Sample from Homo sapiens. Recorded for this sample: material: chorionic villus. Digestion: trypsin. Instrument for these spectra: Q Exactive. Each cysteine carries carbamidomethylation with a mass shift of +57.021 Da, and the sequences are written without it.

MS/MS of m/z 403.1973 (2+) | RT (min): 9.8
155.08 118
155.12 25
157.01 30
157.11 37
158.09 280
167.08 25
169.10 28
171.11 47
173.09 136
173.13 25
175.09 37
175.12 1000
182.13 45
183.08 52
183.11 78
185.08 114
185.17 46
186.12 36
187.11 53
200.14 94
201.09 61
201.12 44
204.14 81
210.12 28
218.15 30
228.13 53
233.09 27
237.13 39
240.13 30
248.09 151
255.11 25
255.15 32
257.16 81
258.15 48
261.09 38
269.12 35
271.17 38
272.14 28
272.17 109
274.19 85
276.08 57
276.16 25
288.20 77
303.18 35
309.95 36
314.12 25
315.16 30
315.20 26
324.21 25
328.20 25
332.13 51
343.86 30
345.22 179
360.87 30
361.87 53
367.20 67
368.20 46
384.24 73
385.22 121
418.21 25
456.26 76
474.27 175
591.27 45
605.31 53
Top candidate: EAMEAVR (prob. 0.98)
Modifications: none; Molecular formula: C32H56N10O12S; Monoisotopic mass: 804.3800 Da; Precursor mass error: +0.1 ppm; Matched intensity: 45%; Cleavages seen: 5 of 6; Source protein: Pregnancy-specific beta-1-glycoprotein 9 (PSG9, Q00887); Observed mass: 804.380 Da; Stretches of unproven order: E1-A2
What each peak is: 175.12 y1+, 274.19 y2+, 345.22 y3+, 201.09 b2+, 332.13 b3+, 157.11 y1-H2O+, 158.09 y1-NH3+, 257.16 y2-NH3+, 328.20 y3-NH3+, 456.26 y4-H2O+, 183.08 b2-H2O+, 314.12 b3-H2O+, 173.09 a2+, 171.11 internal-AV